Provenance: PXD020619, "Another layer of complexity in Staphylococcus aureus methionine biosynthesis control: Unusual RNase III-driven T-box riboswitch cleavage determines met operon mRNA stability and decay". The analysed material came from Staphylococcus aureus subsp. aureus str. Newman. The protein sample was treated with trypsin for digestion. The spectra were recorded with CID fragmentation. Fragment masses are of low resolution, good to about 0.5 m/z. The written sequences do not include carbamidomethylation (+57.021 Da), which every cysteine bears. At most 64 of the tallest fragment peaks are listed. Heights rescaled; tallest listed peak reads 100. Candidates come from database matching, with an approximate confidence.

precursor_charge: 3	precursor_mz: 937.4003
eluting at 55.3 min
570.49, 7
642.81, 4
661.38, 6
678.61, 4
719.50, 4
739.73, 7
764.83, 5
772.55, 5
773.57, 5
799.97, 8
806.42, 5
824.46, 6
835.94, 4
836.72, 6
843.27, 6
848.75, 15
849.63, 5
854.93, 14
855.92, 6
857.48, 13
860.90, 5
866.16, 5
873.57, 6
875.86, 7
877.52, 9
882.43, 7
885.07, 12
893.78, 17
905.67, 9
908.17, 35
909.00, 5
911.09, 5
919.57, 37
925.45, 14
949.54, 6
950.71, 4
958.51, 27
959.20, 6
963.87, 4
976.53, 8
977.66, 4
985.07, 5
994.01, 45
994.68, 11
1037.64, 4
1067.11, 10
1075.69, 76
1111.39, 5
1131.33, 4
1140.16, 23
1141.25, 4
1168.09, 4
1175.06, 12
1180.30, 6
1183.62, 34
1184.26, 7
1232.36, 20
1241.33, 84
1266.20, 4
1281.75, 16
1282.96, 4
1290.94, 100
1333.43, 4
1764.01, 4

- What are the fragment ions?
  m/z 976.53: y8
m/z 799.97: y13++
m/z 857.48: y14++ +D
m/z 908.17: y15++ +T
m/z 994.01: y17++ +AT
m/z 1075.69: y18++ +Y
m/z 1140.16: y19++ +E
m/z 1183.62: y20++ +S
m/z 1241.33: y21++ +D
m/z 1290.94: y22++ +V
m/z 661.38: b6
m/z 824.46: b7 +Y
m/z 1281.75: y22-H2O++
m/z 854.93: y22-H2O+++
m/z 806.42: b7-H2O
m/z 877.52: b8-H2O
m/z 958.51: y16++ or y8-H2O
m/z 1232.36: y21-H2O++ or y21-NH3++
m/z 977.66: y8 13C

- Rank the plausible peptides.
  TEVDSEYATTDNEEHIQEQSNQDK, confident, 99%

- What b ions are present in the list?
  b6 and b7.

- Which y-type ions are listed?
  y8, y13, y14, y15, y17, y18, y19, y20, y21 and y22.